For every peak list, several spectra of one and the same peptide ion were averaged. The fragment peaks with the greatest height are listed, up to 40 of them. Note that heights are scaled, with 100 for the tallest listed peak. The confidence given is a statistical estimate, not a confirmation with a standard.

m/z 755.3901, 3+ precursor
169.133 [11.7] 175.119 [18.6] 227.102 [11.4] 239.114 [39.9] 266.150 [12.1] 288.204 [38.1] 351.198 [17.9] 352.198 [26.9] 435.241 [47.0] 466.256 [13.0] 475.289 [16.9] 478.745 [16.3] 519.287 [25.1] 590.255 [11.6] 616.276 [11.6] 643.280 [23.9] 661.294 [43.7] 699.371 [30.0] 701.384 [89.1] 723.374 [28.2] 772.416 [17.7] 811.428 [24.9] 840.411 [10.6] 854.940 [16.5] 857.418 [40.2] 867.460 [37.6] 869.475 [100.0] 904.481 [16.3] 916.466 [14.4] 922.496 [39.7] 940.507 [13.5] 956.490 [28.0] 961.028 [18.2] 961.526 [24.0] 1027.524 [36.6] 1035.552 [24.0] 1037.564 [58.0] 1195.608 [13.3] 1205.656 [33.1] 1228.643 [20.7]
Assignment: FGQGEAAPVVAP[Dioxidation]APAPAPEVQTK, confident
Calculated monoisotopic mass: 2263.1485 Da
Share of listed intensity explained: 56%
Order not shown by the fragments: F1-A6, P8-V9, P12-A13, P18-E19, V20-K23
Annotation:
169.133 [11.7][?] 175.119 [18.6][?] 227.102 [11.4][internal-PE] 239.114 [39.9][?] 266.150 [12.1][internal-PAP] 288.204 [38.1][?] 351.198 [17.9][y6^2+] 352.198 [26.9][?] 435.241 [47.0][y8^2+] 466.256 [13.0][?] 475.289 [16.9][y4] 478.745 [16.3][?] 519.287 [25.1][y10^2+] 590.255 [11.6][b6] 616.276 [11.6][?] 643.280 [23.9][b7-H2O] 661.294 [43.7][b7] 699.371 [30.0][?] 701.384 [89.1][y6] 723.374 [28.2][?] 772.416 [17.7][y7] 811.428 [24.9][?] 840.411 [10.6][?] 854.940 [16.5][?] 857.418 [40.2][b9] 867.460 [37.6][?] 869.475 [100.0][y8] 904.481 [16.3][?] 916.466 [14.4][?] 922.496 [39.7][y9-H2O] 940.507 [13.5][y9] 956.490 [28.0][b10] 961.028 [18.2][?] 961.526 [24.0][?] 1027.524 [36.6][b11] 1035.552 [24.0][?] 1037.564 [58.0][y10] 1195.608 [13.3][?] 1205.656 [33.1][?] 1228.643 [20.7][?]

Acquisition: Sample source (organism): Escherichia coli. These are HCD spectra.